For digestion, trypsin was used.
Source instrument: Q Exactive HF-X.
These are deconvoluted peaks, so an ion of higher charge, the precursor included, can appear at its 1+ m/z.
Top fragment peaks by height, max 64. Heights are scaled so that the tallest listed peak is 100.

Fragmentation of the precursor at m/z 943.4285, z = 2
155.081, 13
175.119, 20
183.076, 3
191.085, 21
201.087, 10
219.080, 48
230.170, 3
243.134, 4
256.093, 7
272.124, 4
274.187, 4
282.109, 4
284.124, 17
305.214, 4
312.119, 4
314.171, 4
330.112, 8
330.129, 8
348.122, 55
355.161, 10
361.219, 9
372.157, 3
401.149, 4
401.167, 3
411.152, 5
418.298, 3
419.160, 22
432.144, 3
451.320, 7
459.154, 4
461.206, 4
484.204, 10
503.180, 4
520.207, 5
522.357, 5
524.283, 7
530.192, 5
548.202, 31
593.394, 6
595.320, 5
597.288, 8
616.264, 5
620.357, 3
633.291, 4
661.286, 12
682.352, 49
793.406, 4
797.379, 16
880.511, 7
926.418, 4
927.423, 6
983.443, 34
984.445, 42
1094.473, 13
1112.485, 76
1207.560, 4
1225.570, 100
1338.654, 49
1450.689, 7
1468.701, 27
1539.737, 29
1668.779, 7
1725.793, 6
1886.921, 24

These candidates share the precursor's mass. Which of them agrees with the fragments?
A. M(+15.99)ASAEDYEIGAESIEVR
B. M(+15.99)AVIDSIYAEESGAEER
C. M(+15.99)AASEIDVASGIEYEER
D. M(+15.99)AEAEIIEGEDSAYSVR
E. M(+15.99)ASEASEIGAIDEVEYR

The answer is D. Matched ions (b and y): 3 for A, 3 for B, 2 for C, 17 for D and 2 for E.

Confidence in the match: 99%
Fragment ions: 155.08 (b2-CH4SO+); 175.12 (y1+); 183.08 (internal AE-H2O); 191.09 (a2+); 201.09 (internal AE); 219.08 (b2+); 243.13 (internal EI); 272.12 (internal AEA); 274.19 (y2+); 284.12 (b3-CH4SO+); 312.12 (internal EAE-H2O); 314.17 (internal AEI); 330.11 (b3-H2O+); 330.13 (internal EAE); 348.12 (b3+); 355.16 (b4-CH4SO+); 361.22 (y3+); 401.15 (b4-H2O+); 401.17 (internal AEAE); 419.16 (b4+); 484.20 (b5-CH4SO+); 520.21 (a5+); 524.28 (y4+); 530.19 (b5-H2O+); 548.20 (b5+); 595.32 (y5+); 597.29 (b6-CH4SO+); 633.29 (a6+); 661.29 (b6+); 682.35 (y6+); 797.38 (y7+); 926.42 (y8+); 983.44 (y9+); 984.45 (y9+ isotope); 1094.47 (y10-H2O+); 1112.49 (y10+); 1207.56 (y11-H2O+); 1225.57 (y11+); 1338.65 (y12+)